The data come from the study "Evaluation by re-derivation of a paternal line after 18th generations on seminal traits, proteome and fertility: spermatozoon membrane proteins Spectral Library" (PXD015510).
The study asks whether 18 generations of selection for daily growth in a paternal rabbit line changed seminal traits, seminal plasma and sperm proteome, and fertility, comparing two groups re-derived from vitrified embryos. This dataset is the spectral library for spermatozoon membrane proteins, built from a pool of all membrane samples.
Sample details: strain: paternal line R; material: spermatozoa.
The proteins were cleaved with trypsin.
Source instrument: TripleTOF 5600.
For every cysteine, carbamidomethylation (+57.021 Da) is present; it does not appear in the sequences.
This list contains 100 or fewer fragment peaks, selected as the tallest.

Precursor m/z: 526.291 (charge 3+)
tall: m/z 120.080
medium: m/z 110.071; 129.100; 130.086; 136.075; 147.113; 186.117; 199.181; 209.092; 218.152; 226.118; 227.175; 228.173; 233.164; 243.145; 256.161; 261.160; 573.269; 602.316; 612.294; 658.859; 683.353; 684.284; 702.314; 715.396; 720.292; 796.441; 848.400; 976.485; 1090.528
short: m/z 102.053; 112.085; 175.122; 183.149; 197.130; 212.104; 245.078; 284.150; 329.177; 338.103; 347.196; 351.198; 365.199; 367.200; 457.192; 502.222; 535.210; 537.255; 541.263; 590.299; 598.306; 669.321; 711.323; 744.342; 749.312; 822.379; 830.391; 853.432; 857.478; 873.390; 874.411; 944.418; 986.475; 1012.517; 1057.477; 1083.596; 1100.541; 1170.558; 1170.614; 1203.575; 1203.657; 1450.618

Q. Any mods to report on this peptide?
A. No, nothing to report.

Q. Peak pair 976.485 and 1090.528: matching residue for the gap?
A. The observed gap, 114.043, agrees with the residue mass of asparagine (N), 114.043.

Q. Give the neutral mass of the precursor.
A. In daltons, 1575.851, from (m/z − 1.00728) × 3.

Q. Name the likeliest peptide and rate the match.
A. FLLINKKEEDEAK, 99%

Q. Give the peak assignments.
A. immonium F at 120.080 | y1-H2O+ at 129.100 | y1-NH3+ at 130.086 | y1+ at 147.113 | internal LL-CO at 199.181 | y2+ at 218.152 | internal LL at 227.175 | a2+ at 233.164 | b2-H2O+ at 243.145 | internal ED at 245.078 | b2+ at 261.160 | y3-H2O+ at 329.177 | y3+ at 347.196 | y9-NH3++ at 537.255 | y10++ at 602.316 | y11++ at 658.859 | y12++ at 715.396 | y6+ at 720.292 | y7-H2O+ at 830.391 | y7+ at 848.400 | y8+ at 976.485 | y9+ at 1090.528

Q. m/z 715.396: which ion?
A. The peak at m/z 715.396 is assigned to y12++, which represents the last 12 residues (LLINKKEEDEAK), charge 2+.

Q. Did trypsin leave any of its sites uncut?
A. No cut occurred after K6 and K7, so the count is 2.